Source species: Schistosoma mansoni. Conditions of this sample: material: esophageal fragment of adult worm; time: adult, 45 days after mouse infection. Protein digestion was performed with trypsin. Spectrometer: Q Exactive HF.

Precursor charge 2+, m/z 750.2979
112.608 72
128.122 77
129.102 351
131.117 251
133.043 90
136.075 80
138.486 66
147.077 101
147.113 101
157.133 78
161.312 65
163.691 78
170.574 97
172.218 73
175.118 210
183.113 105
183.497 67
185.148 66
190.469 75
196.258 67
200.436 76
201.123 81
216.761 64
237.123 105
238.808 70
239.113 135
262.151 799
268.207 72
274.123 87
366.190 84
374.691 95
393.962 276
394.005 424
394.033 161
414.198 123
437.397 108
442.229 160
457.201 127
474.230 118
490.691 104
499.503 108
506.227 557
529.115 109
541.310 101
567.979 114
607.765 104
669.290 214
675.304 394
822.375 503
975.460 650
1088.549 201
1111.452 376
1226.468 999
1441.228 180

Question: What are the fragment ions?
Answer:
1226.47,y10
262.15,y2
822.38,y7
675.30,y6
1111.45,y9
175.12,y1
457.20,y4-NH3
474.23,y4
133.04,immonium C(cam)
274.12,b2

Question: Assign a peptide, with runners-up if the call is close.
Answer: LC(cam)DC(cam)EFSNPDSR
Est. probability: 99%

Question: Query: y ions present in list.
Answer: y1, y2, y4, y6, y7, y9 and y10.

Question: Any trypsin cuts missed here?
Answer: Zero.